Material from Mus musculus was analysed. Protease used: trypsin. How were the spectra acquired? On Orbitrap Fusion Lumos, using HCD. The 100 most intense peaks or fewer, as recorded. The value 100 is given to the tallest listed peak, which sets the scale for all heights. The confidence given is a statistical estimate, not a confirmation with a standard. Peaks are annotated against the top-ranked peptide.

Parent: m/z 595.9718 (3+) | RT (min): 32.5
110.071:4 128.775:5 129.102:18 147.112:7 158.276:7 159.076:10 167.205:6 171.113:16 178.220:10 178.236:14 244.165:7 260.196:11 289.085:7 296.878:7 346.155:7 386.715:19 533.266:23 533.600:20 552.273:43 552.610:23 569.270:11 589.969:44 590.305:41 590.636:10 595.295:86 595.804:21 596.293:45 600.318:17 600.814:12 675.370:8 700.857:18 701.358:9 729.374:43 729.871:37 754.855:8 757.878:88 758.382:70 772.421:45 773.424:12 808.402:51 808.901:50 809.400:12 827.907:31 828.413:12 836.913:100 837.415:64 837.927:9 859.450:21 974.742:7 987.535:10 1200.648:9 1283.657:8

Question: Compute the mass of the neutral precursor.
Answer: 1784.894 Da. Working: subtract the proton mass 1.00728 from the m/z, then multiply by 3.

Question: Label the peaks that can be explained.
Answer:
| m/z | ion |
|---|---|
| 147.112 | y1 +K |
| 260.196 | y2 +L |
| 675.370 | y6 |
| 772.421 | y7 +P |
| 386.715 | y7 2+ |
| 859.450 | y8 +S |
| 987.535 | y9 +K |
| 600.318 | y11 2+ +PD |
| 700.857 | y14 2+ +GGS |
| 729.374 | y15 2+ +G |
| 757.878 | y16 2+ +G |
| 808.402 | y17 2+ +T |
| 836.913 | y18 2+ +G |
| 171.113 | b2 +LG |
| 129.102 | y1-H2O |
| 827.907 | y18-H2O 2+ |
| 569.270 | b8-H2O |
| 754.855 | b17-H2O 2+ |
| 244.165 | a3 |
| 589.969 | precursor-H2O 3+ |
| 159.076 | internal GT |
| 590.305 | precursor-H2O 3+ isotope |
| 590.636 | precursor-H2O 3+ 2nd isotope |
| 600.814 | y11 2+ isotope |
| 701.358 | y14 2+ isotope |
| 729.871 | y15 2+ isotope |
| 758.382 | y16 2+ isotope |
| 773.424 | y7 isotope |
| 808.901 | y17 2+ isotope |
| 809.400 | y17 2+ 2nd isotope |
| 828.413 | y18-H2O 2+ isotope |
| 837.415 | y18 2+ isotope |

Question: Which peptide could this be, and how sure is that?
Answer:
  LGTGGGGSPDKSPSAQELK (prob. 99%)

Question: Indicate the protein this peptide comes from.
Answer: E3 ubiquitin-protein ligase CHIP (Stub1, Q9WUD1), residues 13 to 31.

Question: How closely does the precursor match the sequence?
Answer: Since the calculated m/z is 595.9708, the error works out to +1.7 ppm.

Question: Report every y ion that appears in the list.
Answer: y1, y2, y6, y7, y8, y9, y11, y14, y15, y16, y17 and y18.